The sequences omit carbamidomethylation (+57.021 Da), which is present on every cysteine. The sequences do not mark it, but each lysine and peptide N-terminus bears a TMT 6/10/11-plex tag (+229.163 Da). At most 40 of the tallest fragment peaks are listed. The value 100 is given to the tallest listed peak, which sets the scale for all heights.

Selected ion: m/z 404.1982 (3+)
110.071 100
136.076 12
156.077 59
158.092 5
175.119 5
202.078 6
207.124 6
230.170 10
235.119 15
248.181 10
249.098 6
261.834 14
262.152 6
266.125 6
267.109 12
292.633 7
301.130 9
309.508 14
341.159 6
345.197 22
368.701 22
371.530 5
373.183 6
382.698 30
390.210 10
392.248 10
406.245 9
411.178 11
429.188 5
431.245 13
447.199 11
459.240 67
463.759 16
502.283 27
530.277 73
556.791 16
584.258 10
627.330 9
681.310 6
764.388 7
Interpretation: DNAPHYQH - very high, 99%
Modifications: only the fixed ones; Chemical formula: C50[13C]4H76N15[15N]O16; Theoretical neutral mass: 1209.5730 Da; Precursor mass error: -0.2 ppm; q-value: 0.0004; Protein match: GDP-perosamine synthase (EU348_05020, A0A411DJP1); Residues: 221-228; Cleavage: one end was not made by the enzyme; Order taken from the database: Y6-Q7
Ion assignments:
m/z 110.07: Imm-H
m/z 136.08: Imm-Y
m/z 156.08: y1
m/z 207.12: int(PH-28)
m/z 230.17: cleaved tag
m/z 235.12: int(PH)
m/z 266.13: y2-18
m/z 267.11: y2-17
m/z 292.63: y4^2
m/z 301.13: int(HY)
m/z 341.16: y5^2
m/z 345.20: b1
m/z 382.70: b5^2
m/z 429.19: y3-18
m/z 431.25: a2
m/z 447.20: y3
m/z 459.24: b2
m/z 502.28: a3
m/z 530.28: b3
m/z 584.26: y4
m/z 627.33: b4
m/z 681.31: y5
m/z 764.39: b5

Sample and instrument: The sample under study is from Chryseobacterium sp. P567. Experimental condition: strain: WX1; material: cells; time: 24 h; medium: doxycycline degradation medium. Proteolytic enzyme: trypsin. Mass spectrometer Orbitrap Exploris 480, fragmentation HCD.